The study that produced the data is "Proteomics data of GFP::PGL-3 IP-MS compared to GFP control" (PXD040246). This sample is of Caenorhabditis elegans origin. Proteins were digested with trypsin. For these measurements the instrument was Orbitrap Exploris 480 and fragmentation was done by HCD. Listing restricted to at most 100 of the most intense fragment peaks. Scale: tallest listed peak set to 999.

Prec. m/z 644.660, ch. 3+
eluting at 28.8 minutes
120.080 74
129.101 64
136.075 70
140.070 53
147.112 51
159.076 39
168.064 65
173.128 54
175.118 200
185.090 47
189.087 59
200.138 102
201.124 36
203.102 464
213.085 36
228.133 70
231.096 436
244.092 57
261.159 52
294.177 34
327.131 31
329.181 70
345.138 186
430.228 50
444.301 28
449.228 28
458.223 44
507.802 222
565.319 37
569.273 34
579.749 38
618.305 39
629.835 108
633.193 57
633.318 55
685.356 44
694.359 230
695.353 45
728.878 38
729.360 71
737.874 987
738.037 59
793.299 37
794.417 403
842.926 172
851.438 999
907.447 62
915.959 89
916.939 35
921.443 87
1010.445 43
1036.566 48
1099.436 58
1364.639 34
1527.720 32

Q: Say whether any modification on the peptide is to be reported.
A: No modifications to list.

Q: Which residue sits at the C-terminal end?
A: Arginine, R.

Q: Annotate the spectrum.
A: 175.118 [y1], 444.301 [y3], 507.802 [y8++], 565.319 [y9++], 629.835 [y10++], 694.359 [y11++], 737.874 [y12++], 794.417 [y13++], 851.438 [y14++], 915.959 [y15++], 231.096 [b2], 345.138 [b3], 458.223 [b4], 685.356 [y5-NH3], 728.878 [y12-H2O++], 729.360 [y12-NH3++], 842.926 [y14-NH3++], 907.447 [y15-NH3++], 213.085 [b2-H2O], 327.131 [b3-H2O], 203.102 [a2], 430.228 [a4], 173.128 [int. LS-CO], 200.138 [int. NL-CO], 201.124 [int. LS], 228.133 [int. NL], 244.092 [int. EN]

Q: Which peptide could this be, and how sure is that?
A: TENLSEEDALKEEIRR
Certainty: 99%
Other candidates: none